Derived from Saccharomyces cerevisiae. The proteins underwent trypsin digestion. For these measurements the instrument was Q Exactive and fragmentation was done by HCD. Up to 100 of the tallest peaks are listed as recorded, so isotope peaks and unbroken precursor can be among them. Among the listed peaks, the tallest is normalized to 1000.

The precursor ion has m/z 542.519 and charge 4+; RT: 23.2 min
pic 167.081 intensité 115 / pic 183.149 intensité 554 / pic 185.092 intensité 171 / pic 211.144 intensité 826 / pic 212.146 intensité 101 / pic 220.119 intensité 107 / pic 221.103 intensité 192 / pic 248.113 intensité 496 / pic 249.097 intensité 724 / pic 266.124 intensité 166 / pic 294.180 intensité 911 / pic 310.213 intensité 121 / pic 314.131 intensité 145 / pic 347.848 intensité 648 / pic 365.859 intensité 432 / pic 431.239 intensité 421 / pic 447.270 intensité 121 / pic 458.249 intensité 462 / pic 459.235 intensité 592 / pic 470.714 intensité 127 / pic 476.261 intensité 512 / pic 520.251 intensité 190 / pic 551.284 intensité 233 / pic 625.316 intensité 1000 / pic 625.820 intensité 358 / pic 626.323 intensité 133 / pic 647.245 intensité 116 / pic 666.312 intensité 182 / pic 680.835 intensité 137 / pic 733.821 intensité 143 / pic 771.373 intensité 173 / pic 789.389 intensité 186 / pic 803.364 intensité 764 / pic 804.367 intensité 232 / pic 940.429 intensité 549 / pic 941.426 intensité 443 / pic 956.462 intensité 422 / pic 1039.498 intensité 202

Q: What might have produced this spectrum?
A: QHPLPSEEPLVHHDAGEFK
Conf.: 0.99
Could also be: none

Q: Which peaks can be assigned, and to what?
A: 625.316 is y11++ | 294.180 is y2 | 211.144 is int. PL | 803.364 is y7 | 249.097 is b2-NH3 | 459.235 is b4-NH3 | 183.149 is int. PL-CO | 940.429 is y8 | 476.261 is b4 | 248.113 is b2-H2O | 458.249 is b4-H2O | 941.426 is y8 iso1 | 625.820 is y11++ iso1 | 551.284 is y5 | 804.367 is y7 iso1 | 1039.498 is y9 | 520.251 is y9++ | 789.389 is b7 | 666.312 is y6 | 771.373 is b7-H2O | 185.092 is int. PS | 266.124 is b2 | 680.835 is y12-H2O++ | 626.323 is y11++ iso2 | 470.714 is y8++ | 447.270 is int. PLVH | 310.213 is int. PLV | 167.081 is int. PS-H2O | 212.146 is int. PL iso1

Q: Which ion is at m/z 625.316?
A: Peak m/z 625.316 -> y11++: the last 11 residues (PLVHHDAGEFK), charge 2+.